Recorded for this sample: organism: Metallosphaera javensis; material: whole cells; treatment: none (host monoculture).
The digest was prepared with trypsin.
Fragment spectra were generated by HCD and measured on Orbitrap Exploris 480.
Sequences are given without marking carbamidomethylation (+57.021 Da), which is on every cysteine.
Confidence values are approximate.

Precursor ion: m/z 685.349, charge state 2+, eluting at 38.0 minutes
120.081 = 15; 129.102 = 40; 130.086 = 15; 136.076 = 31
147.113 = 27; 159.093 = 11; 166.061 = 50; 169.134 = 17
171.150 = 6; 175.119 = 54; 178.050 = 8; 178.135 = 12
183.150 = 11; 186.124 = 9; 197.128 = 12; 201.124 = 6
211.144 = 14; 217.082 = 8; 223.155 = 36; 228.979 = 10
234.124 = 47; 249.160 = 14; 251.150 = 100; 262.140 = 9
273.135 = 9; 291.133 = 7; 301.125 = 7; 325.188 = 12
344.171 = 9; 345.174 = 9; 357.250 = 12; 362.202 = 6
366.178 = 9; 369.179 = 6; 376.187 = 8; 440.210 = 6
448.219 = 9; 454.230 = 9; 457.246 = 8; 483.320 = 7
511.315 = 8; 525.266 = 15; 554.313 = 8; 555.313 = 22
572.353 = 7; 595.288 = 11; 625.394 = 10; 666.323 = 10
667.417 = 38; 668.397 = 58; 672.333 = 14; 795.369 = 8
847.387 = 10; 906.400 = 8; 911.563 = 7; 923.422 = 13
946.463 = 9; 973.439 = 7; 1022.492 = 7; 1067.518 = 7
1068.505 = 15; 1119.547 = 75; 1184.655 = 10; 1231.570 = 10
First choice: LHPVQEAFWDK
Estimated probability: 99%
Competing matches: n/a
Molecular formula: C65H92N16O17; Monoisotopic mass: 1368.6826 Da; Intensity explained: 41%; Residues whose order the peaks leave open: L1-H2
Peaks accounted for: 120.081 = Imm-F; 129.102 = y1-18; 130.086 = y1-17; 147.113 = y1; 159.093 = Imm-W; 223.155 = a2; 251.150 = b2; 262.140 = y2; 325.188 = internal PVQ; 448.219 = y3; 454.230 = internal PVQE; 525.266 = internal PVQEA; 595.288 = y4; 666.323 = y5; 672.333 = internal PVQEAF; 795.369 = y6; 906.400 = y7-17; 923.422 = y7; 1022.492 = y8; 1119.547 = y9